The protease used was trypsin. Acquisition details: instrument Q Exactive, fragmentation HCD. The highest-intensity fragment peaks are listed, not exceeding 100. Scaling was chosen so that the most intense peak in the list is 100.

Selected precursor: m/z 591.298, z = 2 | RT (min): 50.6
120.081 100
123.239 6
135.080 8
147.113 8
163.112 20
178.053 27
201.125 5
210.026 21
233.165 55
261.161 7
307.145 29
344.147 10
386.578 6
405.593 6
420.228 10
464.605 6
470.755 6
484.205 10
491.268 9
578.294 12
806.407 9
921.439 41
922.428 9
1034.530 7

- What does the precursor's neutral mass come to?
  From (m/z − 1.00728) × 2 we get 1180.581 Da.

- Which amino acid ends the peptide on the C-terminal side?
  K, that is, lysine.

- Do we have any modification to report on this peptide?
  Yes, it has carbamidomethylation on C9.

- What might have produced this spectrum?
  FLDDLSAIC[+57.0215]K (0.99)

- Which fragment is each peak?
  120.081 immonium F, 147.113 y(1), 201.125 internal LS, 233.165 a(2), 261.161 b(2), 307.145 y(2), 344.147 internal LDD, 420.228 y(3), 491.268 y(4), 578.294 y(5), 806.407 y(7), 921.439 y(8), 1034.530 y(9)

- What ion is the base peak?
  Identity of m/z 120.081: immonium F - the immonium ion of phenylalanine.

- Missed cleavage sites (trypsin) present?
  It has none.

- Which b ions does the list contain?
  b2.

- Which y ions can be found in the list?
  y1, y2, y3, y4, y5, y7, y8 and y9.